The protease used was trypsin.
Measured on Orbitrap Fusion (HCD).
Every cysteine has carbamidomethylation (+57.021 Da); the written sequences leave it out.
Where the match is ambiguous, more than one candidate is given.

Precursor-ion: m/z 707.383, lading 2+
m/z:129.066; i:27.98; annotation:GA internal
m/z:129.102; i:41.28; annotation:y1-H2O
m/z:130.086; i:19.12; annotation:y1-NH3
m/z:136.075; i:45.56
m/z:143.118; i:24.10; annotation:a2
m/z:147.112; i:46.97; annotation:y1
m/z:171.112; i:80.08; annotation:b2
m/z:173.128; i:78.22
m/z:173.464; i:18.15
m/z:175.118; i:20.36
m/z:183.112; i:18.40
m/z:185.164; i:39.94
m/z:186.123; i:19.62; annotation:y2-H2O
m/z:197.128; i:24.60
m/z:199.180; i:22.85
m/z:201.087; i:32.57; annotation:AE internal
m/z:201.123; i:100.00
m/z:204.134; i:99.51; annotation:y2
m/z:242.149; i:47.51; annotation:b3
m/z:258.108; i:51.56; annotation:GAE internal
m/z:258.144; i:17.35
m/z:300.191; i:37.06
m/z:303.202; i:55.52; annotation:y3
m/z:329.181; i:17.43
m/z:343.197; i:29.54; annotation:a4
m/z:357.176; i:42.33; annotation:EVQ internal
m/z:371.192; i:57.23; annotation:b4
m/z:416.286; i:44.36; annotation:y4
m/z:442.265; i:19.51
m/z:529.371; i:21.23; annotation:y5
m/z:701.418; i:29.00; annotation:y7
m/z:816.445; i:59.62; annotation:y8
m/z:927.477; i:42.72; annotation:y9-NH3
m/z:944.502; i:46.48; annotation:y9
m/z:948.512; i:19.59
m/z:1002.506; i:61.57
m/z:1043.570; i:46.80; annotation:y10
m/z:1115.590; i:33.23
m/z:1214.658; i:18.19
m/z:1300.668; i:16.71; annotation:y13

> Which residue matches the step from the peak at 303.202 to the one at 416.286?
The separation is 113.084, consistent with leucine or isoleucine (L/I) at residue mass 113.084.

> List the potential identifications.
IGAEVQDGDILVGK [0.99]
Apparently also in the isolation window: TVVIGEAQEELVK [z=2] - 201.12 (b2), 300.19 (b3), 1002.51 (y9), 1115.59 (y10), 1214.66 (y11)